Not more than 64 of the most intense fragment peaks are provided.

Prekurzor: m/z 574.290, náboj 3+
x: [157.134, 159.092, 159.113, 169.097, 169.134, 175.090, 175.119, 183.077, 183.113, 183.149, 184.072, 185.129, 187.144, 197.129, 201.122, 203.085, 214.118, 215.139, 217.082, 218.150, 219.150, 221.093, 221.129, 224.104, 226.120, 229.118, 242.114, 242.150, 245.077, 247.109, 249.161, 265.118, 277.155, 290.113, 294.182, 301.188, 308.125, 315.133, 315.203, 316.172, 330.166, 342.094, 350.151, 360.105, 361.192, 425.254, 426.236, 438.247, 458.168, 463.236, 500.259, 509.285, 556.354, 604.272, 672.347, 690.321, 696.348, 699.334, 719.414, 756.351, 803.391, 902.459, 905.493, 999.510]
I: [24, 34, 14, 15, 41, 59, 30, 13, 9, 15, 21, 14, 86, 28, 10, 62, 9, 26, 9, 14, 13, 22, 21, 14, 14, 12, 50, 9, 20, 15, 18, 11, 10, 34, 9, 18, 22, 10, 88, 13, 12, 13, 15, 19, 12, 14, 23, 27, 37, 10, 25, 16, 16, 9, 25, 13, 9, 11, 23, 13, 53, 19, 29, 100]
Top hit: MAIYGSVPVMYAHGPK (0.99)
Modified residues: none
Chemical formula: C79H121N19O20S2
Intensity explained: 32%
Cleavages seen: 9 of 15
Order not fixed by the main ion series: M1-A2, Y4-V7, G14-K16
What each peak is: 175.09 -> a2; 203.09 -> b2; 290.11 -> internal-YGS-18; 301.19 -> y3; 308.13 -> internal-YGS; 316.17 -> b3; 438.25 -> y4; 500.26 -> y9^2+; 509.29 -> y5; 672.35 -> y6; 699.33 -> internal-PVMYAH; 803.39 -> y7; 902.46 -> y8; 999.51 -> y9

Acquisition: Sample: Bombyx mori. Sample conditions: material: whole animal; time: egg, freshly laid (white); stage: egg. The proteins underwent trypsin digestion. Precursors were fragmented using HCD; instrument: Orbitrap Exploris 480.